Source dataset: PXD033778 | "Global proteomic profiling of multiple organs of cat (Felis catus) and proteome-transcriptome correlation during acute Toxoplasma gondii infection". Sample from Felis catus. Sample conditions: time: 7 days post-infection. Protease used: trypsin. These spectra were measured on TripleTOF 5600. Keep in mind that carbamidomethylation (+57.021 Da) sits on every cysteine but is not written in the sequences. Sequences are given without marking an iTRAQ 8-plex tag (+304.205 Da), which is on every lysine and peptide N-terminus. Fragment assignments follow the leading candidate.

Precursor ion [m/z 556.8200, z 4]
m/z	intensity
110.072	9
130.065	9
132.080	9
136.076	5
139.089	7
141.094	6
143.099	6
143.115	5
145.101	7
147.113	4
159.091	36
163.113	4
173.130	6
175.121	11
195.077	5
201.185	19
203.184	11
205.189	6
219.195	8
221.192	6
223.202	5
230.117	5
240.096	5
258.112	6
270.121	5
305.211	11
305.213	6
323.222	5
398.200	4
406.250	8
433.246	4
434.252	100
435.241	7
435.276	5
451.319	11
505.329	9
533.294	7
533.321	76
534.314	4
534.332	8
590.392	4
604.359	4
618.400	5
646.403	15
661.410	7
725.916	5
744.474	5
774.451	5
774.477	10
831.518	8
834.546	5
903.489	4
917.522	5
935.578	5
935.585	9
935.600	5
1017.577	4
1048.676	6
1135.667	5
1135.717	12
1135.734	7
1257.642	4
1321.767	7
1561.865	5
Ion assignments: y1 = 175.121, y4 = 834.546, y5 = 935.600, y6 = 1048.676, y7 = 1135.717, y8 = 1321.767, y8 2+ = 661.410, y9 2+ = 725.916, b1 = 434.252, b2 = 533.321, b3 = 646.403, b4 = 774.477, y2-NH3 = 590.392, y10-NH3 = 1561.865, a2 = 505.329, immonium W = 159.091, tag ion = 305.213
Putative IDs:
#1 EVIQEWSLTNIKR - strong, 90%
Modifications: only the fixed ones; Calculated mass: 2223.2837 Da; Error: -14.7 ppm; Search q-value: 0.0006; Protein: Talin 1 (TLN1, A0ABI7X3Y4); Measured neutral mass: 2223.251 Da; Stretches of unproven order: N10-K12